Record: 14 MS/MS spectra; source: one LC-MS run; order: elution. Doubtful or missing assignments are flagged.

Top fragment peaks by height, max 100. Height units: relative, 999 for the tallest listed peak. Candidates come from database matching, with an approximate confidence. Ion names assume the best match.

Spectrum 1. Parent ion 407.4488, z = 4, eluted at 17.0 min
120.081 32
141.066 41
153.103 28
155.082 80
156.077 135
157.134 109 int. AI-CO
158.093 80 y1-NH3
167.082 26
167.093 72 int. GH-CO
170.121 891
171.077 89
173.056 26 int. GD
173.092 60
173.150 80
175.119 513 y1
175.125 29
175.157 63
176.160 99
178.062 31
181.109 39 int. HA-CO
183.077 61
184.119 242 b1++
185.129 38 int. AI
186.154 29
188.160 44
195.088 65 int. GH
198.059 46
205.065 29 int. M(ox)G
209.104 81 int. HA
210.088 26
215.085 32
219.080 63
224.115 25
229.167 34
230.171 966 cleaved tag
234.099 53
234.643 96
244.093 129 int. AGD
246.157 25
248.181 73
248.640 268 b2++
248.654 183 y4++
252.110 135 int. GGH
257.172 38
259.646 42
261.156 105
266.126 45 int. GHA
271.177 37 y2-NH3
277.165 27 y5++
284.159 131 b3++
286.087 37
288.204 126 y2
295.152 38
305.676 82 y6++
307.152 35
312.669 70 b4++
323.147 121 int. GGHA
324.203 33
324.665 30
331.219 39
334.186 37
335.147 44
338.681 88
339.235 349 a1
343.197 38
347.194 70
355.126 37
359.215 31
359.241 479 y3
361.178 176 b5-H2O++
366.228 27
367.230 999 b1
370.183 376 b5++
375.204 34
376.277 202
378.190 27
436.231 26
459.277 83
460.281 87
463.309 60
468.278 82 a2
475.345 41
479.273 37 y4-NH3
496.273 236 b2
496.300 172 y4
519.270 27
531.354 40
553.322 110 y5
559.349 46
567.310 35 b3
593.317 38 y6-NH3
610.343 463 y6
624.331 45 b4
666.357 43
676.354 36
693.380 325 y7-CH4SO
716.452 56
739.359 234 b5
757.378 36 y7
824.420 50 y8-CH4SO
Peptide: (tmt)-HEAGDMM(ox)GGHAIR (confidence 90%); or (tmt)-HEAGDM(ox)MGGHAIR (confidence 5%)
The doubt is over which residue is modified.
Formula: C63[13C]4H108N21[15N]O21S2
Precursor error: +3.4 ppm
Bonds covered: 12 of 12

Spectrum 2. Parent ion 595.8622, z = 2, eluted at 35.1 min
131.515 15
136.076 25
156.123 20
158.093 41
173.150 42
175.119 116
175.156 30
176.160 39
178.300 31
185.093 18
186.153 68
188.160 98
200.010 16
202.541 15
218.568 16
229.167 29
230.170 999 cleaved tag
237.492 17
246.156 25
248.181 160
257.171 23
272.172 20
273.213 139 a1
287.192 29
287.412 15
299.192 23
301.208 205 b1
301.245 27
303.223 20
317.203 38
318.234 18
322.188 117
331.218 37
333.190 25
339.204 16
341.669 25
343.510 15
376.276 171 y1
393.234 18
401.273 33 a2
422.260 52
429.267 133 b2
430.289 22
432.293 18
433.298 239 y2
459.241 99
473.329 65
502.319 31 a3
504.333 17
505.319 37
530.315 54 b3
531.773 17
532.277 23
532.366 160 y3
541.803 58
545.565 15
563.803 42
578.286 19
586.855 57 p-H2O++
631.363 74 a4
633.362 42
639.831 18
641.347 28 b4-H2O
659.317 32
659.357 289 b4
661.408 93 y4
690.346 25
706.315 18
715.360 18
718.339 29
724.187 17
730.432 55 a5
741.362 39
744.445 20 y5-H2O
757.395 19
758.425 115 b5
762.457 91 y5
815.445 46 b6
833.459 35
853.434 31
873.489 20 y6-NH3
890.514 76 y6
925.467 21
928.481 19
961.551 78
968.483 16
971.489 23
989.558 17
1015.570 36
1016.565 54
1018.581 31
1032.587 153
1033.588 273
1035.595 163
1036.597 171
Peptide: (tmt)-AQTEVGK(tmt) (confidence 99%)
Formula: C46[13C]8H93N11[15N]2O16
Precursor error: +2.2 ppm
Bonds covered: 6 of 6

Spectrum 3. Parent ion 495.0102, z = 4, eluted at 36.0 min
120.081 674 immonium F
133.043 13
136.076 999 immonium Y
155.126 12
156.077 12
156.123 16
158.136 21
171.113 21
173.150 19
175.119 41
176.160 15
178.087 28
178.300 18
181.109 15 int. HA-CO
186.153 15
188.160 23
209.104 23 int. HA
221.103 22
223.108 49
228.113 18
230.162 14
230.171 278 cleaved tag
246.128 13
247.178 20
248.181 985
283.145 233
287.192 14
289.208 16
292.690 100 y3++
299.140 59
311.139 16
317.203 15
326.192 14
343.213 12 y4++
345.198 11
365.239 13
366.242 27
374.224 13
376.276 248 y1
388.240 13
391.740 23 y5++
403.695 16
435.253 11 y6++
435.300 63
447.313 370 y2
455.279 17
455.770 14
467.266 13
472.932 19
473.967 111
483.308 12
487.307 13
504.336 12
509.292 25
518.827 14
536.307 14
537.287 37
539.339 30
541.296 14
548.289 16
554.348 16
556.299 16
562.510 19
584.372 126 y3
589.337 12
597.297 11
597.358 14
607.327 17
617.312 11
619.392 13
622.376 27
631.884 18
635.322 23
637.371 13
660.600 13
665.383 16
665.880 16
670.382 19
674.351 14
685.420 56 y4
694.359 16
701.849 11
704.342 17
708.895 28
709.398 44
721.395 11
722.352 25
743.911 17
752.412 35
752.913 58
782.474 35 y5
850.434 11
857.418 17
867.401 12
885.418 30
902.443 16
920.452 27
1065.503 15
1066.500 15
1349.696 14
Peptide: (tmt)-FYYSSGSSSPTHAK(tmt) (confidence 90%)
Formula: C84[13C]8H135N19[15N]2O27
Precursor error: +3.6 ppm
Bonds covered: 6 of 13

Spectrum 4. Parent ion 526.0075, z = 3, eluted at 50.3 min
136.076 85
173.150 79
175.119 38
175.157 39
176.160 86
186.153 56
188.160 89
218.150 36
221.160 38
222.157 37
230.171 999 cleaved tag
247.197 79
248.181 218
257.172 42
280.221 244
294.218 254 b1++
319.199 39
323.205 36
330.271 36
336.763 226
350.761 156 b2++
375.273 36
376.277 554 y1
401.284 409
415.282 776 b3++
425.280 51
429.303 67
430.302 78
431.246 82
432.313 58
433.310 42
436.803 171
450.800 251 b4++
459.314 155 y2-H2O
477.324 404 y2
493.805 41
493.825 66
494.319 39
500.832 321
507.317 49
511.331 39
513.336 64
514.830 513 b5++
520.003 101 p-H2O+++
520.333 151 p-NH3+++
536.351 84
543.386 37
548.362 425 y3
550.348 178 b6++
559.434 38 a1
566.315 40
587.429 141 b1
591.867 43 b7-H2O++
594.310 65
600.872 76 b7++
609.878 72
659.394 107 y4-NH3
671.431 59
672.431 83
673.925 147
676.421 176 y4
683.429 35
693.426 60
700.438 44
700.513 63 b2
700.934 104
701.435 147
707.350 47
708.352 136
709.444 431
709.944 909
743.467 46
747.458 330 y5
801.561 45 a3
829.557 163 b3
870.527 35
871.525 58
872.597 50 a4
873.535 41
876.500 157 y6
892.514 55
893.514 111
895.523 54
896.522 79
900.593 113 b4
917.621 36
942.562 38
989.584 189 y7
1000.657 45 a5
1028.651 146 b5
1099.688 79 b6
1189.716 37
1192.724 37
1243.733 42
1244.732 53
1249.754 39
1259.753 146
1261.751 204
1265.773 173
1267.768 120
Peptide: (tmt)-K(tmt)LEAQATK(tmt) (confidence 99%)
Formula: C62[13C]12H129N14[15N]3O19
Precursor error: +2.7 ppm
Bonds covered: 7 of 7

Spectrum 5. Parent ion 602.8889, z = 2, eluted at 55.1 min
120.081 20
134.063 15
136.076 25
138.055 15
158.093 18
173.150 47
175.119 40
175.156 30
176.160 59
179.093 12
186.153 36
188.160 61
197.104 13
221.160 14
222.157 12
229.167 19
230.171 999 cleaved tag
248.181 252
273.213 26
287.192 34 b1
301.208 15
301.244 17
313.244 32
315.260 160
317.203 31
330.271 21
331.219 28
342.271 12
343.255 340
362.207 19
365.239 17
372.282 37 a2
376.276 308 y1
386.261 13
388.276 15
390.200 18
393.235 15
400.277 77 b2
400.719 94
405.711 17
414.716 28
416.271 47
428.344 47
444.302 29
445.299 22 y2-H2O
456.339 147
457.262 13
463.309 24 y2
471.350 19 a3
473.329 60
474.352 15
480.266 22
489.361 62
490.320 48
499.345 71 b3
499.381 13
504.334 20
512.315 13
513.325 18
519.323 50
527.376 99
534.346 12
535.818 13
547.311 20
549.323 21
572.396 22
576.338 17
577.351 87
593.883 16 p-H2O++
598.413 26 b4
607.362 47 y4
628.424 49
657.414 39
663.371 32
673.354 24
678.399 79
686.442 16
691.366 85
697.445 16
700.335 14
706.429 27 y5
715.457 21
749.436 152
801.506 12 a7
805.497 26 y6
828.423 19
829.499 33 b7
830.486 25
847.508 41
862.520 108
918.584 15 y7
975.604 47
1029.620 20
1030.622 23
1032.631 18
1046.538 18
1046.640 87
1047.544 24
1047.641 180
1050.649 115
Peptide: (tmt)-GLVVSGSK(tmt) (confidence 85%); or none of these (confidence 15%)
Formula: C48[13C]8H99N11[15N]2O15
Precursor error: +3.3 ppm
Bonds covered: 6 of 7
Likely co-fragmented peptide: (tmt)-LIATSNK(tmt) (2+), giving b2 at 456.34; y2 at 490.32; b3 at 527.38; y3 at 577.35; b4 at 628.42; y4 at 678.40; b5 at 715.46; y5 at 749.44; y6 at 862.52

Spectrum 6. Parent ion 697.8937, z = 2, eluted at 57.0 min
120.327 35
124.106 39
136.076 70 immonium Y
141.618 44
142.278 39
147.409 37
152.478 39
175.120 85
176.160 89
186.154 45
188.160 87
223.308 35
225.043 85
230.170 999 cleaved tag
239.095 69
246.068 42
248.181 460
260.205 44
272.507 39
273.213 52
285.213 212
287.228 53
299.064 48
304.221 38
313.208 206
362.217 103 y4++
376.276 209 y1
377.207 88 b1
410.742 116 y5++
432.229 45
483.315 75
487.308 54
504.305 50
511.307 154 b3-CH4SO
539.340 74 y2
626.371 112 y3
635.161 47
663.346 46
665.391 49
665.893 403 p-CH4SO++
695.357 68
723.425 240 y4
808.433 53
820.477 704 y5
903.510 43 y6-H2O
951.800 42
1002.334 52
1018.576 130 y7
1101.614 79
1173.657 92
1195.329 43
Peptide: (tmt)-M(ox)PTPPSYK(tmt) (confidence 99%)
Formula: C58[13C]8H105N11[15N]2O17S
Precursor error: +3.4 ppm
Bonds covered: 6 of 7

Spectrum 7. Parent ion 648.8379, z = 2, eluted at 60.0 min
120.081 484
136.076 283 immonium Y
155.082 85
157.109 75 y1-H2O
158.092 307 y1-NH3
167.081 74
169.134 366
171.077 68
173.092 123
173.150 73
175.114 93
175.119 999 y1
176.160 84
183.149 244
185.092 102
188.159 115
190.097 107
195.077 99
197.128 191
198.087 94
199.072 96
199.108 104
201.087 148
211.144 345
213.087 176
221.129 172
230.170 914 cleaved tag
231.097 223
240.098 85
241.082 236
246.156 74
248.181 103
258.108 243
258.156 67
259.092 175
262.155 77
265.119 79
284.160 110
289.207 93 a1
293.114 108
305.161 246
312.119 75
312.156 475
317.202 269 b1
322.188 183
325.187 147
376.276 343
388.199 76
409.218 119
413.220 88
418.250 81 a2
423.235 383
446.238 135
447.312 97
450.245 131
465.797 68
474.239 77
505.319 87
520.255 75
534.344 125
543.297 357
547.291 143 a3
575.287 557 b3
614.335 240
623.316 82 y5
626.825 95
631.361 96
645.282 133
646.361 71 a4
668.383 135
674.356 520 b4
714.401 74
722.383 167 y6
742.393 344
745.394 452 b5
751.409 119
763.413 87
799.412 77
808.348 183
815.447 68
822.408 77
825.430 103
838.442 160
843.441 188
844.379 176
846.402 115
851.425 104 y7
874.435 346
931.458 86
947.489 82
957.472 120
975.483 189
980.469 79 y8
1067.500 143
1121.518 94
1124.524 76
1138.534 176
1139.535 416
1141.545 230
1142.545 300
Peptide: (tmt)-SEEVAYVDR (confidence 50%); or (tmt)-ESEVAYVDR (confidence 25%); or none of these (confidence 25%)
The order of two neighbouring residues is in doubt.

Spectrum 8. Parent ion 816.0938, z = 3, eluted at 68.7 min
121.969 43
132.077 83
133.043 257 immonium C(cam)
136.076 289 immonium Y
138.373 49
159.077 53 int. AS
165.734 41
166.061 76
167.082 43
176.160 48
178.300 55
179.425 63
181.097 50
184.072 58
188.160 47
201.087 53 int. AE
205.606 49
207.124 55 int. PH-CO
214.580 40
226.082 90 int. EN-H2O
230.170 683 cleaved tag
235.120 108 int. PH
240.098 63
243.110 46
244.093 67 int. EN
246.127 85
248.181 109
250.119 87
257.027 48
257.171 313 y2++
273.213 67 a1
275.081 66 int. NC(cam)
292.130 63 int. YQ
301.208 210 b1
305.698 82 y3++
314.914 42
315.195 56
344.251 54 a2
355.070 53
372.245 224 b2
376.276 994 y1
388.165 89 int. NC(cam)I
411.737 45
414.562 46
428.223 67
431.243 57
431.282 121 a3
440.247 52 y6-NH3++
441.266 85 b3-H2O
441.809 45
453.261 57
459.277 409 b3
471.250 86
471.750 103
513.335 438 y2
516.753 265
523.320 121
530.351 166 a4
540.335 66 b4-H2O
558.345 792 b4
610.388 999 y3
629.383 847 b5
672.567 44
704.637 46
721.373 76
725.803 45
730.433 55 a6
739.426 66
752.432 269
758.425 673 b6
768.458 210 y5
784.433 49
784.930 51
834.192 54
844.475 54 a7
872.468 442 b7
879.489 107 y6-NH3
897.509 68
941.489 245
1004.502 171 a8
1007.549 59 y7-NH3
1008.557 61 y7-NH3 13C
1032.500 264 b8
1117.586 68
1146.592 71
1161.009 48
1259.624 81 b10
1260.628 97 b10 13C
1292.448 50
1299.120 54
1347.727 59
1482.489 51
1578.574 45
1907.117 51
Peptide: (tmt)-AASVAENC(cam)INYQQGTPHK(tmt) (confidence 99%)
Formula: C99[13C]8H170N28[15N]2O33S
Precursor error: +4.9 ppm
Bonds covered: 13 of 17

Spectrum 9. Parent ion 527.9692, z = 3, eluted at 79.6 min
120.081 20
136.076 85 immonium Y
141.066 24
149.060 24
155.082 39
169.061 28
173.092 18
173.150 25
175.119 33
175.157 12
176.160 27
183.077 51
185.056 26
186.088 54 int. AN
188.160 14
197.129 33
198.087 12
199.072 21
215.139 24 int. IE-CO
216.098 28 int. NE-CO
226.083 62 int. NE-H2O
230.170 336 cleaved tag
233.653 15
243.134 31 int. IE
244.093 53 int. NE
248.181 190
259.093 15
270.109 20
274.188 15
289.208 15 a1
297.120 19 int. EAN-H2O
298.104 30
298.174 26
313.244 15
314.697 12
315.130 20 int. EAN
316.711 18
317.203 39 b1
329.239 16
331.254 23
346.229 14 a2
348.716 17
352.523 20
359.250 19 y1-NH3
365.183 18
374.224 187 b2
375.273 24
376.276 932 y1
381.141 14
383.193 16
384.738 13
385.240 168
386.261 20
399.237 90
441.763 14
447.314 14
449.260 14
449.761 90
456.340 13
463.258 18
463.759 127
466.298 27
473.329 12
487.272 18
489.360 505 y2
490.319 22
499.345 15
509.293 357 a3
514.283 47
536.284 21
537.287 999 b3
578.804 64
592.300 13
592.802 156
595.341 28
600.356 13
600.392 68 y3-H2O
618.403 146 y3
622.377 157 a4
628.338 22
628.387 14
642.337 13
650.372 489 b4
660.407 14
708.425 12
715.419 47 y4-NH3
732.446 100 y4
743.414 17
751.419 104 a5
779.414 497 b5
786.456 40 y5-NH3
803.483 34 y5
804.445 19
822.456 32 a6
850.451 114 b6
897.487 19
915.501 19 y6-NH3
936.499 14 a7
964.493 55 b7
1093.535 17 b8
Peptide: (tmt)-SGYIEANELK(tmt) (confidence 99%)
Formula: C65[13C]8H118N14[15N]2O22
Precursor error: +2.7 ppm
Bonds covered: 9 of 9

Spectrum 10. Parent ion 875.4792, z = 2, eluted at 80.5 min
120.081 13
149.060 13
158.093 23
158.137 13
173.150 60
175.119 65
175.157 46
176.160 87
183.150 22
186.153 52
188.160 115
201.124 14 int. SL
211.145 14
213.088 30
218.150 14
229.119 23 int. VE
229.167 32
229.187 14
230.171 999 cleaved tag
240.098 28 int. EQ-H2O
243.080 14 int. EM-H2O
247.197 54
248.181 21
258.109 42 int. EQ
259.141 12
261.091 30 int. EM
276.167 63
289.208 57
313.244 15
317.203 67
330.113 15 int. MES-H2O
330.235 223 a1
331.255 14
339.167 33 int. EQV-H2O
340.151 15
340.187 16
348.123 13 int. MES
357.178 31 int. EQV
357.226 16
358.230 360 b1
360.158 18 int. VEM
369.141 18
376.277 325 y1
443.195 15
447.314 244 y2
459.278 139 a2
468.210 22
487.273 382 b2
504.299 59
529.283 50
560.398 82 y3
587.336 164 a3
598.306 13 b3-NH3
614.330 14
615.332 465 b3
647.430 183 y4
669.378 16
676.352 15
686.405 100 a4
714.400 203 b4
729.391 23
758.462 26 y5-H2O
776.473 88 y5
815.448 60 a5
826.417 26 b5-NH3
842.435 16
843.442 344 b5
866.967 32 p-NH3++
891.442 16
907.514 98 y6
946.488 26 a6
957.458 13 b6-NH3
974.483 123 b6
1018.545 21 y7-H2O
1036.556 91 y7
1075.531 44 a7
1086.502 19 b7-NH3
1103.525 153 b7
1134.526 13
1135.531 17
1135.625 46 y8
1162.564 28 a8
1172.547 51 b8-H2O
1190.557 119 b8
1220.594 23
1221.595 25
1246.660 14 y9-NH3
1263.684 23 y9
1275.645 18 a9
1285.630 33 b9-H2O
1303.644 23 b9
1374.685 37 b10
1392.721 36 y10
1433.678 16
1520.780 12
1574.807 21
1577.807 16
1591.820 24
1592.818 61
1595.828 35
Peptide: (tmt)-QEQVEMESLAK(tmt) (confidence 99%)
Formula: C69[13C]8H130N16[15N]2O25S
Precursor error: +3.1 ppm
Bonds covered: 10 of 10
Likely co-fragmented peptide: (tmt)-SPDFTNENPLETR (2+), giving y1 at 175.12; y2 at 276.17; b3 at 529.28; b4 at 676.35; y6 at 729.39; b6 at 891.44; b8 at 1134.53; y10 at 1220.59

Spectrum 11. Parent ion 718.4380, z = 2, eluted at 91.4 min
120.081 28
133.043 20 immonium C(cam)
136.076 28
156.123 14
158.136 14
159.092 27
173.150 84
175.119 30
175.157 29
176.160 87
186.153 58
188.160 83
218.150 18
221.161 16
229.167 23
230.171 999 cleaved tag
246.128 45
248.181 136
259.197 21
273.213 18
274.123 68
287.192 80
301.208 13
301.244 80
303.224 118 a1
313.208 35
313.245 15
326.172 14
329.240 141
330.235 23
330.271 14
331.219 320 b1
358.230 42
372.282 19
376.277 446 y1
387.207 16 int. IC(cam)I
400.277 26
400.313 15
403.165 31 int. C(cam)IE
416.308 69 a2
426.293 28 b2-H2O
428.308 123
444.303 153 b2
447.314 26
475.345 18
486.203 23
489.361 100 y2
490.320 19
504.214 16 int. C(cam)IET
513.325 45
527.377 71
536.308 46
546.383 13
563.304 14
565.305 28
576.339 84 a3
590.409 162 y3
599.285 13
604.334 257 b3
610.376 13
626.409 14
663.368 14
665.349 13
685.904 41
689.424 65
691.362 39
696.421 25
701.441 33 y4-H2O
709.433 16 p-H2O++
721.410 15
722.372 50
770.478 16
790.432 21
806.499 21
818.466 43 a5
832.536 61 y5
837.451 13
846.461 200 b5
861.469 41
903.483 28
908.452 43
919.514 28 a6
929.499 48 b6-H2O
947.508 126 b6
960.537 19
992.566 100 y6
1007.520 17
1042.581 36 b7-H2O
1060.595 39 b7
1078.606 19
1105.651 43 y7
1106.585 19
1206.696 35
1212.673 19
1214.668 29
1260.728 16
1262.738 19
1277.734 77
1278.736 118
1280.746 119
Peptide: (tmt)-TIC(cam)IETIK(tmt) (confidence 99%)
Formula: C58[13C]8H116N12[15N]2O18S
Precursor error: +6.4 ppm
Bonds covered: 6 of 7
Likely co-fragmented peptide: (tmt)-GAFGEVAVVK(tmt) (2+), giving b2 at 358.23; y2 at 475.35; b5 at 691.36; b6 at 790.43; b7 at 861.47; b8 at 960.54

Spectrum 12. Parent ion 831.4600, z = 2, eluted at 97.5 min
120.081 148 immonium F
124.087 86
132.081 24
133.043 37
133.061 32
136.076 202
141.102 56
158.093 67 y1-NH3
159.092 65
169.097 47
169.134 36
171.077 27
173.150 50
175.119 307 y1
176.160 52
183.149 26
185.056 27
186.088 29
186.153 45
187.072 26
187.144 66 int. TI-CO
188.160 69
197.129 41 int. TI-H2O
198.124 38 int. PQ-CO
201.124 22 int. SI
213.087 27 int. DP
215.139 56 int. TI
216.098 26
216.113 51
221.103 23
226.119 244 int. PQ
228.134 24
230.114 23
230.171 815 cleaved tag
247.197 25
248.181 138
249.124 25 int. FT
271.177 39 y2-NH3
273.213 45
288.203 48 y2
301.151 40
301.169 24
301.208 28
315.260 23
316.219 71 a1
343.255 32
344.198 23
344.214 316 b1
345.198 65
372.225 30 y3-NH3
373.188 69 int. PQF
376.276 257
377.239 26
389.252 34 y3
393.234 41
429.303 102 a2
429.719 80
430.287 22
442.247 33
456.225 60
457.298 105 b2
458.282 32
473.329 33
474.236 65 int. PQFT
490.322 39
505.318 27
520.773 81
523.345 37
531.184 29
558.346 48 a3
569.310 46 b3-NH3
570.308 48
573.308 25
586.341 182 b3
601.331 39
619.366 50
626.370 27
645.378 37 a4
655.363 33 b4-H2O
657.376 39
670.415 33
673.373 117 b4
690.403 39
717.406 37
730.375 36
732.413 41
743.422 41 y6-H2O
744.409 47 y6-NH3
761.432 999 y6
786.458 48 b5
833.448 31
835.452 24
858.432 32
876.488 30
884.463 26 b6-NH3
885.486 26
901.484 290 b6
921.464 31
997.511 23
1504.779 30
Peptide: (tmt)-NLESIDPQFTIR (confidence 99%)
Formula: C71[13C]4H121N18[15N]O23
Precursor error: +4.0 ppm
Bonds covered: 9 of 11

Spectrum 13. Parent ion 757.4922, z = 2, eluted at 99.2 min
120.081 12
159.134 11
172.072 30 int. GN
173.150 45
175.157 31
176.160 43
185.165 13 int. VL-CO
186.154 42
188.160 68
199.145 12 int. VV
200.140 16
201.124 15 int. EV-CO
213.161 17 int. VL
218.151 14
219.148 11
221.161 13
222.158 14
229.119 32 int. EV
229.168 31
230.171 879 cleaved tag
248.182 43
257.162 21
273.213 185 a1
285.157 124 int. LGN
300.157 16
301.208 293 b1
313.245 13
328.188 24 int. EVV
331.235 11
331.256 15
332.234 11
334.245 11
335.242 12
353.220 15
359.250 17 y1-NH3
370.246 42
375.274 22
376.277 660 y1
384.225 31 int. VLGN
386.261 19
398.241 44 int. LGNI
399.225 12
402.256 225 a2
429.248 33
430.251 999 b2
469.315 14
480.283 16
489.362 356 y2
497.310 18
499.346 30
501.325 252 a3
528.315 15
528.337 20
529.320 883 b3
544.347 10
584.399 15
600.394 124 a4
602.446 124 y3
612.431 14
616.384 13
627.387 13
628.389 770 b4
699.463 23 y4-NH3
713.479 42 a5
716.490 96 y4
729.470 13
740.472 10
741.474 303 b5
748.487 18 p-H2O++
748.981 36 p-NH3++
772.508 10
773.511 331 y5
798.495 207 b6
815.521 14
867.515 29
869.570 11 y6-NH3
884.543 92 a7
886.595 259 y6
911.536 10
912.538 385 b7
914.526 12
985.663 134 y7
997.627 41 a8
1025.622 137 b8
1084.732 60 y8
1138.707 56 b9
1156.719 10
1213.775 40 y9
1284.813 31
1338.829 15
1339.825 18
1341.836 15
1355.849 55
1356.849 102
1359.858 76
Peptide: (tmt)-AEVVLGNIIK(tmt) (confidence 99%)
Formula: C64[13C]8H126N14[15N]2O18
Precursor error: +3.5 ppm
Bonds covered: 9 of 9

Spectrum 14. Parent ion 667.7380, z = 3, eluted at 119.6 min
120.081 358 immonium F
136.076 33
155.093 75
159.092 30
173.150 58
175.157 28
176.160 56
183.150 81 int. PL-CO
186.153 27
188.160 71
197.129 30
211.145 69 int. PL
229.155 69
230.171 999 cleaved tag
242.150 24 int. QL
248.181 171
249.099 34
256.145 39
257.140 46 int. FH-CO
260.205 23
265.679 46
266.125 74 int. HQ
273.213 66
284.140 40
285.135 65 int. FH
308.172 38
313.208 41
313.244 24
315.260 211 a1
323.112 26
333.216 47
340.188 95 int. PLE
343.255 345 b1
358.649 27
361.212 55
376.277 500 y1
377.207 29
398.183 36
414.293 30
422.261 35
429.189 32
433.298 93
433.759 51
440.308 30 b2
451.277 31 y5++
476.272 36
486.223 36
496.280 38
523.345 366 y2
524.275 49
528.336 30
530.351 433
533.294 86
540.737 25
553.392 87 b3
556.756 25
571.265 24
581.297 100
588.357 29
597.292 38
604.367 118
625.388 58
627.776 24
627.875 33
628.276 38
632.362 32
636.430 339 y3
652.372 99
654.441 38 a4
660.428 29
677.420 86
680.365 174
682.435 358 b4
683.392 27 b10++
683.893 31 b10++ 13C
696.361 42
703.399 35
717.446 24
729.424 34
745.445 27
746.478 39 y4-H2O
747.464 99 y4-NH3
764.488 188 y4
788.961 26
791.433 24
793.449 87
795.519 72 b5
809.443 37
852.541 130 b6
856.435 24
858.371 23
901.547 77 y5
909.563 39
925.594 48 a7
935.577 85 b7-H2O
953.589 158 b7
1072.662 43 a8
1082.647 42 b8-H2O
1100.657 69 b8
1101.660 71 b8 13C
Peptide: (tmt)-LPLELGTFHQLFK(tmt) (confidence 99%)
Formula: C91[13C]8H155N19[15N]2O22
Precursor error: +2.8 ppm
Bonds covered: 12 of 12

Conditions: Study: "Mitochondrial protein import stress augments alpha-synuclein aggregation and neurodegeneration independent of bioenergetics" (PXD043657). Organism(s): Mus musculus. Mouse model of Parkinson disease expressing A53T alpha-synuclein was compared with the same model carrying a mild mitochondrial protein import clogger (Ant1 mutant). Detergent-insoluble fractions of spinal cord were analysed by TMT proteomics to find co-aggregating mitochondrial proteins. Sample details: material: spinal cord, Triton X-100 insoluble fraction; extract: 0.5% Triton X-100 insoluble fraction. Cleaved with trypsin. Instrument of acquisition: Orbitrap Fusion Lumos.